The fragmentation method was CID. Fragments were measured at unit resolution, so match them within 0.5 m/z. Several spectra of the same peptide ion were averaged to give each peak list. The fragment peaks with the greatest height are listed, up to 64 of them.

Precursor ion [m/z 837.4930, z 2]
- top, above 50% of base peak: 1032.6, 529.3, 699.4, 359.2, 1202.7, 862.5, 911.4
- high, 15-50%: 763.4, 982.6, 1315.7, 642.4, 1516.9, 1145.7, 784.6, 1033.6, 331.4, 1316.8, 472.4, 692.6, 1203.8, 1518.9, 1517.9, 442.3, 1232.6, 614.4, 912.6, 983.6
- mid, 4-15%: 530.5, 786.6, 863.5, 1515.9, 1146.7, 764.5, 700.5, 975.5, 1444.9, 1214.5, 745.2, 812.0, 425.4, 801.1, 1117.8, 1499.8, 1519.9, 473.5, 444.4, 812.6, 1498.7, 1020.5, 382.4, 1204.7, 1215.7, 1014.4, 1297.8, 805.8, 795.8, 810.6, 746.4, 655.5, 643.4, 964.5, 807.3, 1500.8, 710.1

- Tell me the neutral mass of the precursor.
  The expression (m/z − 1.00728) × 2 evaluates to 1672.971 Da.

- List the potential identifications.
  [+229.1629]-ELGIGIVAYSPLGR
Match probability: 99%

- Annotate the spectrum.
  442.3 → y(4)
692.6 → y(6)
763.4 → y(7)
382.4 → y(7)++
862.5 → y(8)
975.5 → y(9)
1032.6 → y(10)
1145.7 → y(11)
1202.7 → y(12)
1315.7 → y(13)
359.2 → b(1)
472.4 → b(2)
642.4 → b(4)
699.4 → b(5)
812.6 → b(6)
911.4 → b(7)
982.6 → b(8)
1232.6 → b(10)
1499.8 → b(13)
746.4 → y(7)-NH3
1297.8 → y(13)-H2O
964.5 → b(8)-H2O
331.4 → a(1)
444.4 → a(2)
614.4 → a(4)
784.6 → a(6)
529.3 → y(5) or b(3)
473.5 → b(2) isotope
643.4 → b(4) isotope
700.5 → b(5) isotope
764.5 → y(7) isotope
863.5 → y(8) isotope
912.6 → b(7) isotope
983.6 → b(8) isotope
1033.6 → y(10) isotope
1146.7 → y(11) isotope
1203.8 → y(12) isotope
1316.8 → y(13) isotope
1500.8 → b(13) isotope

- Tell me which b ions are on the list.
  b1, b2, b4, b5, b6, b7, b8, b10 and b13.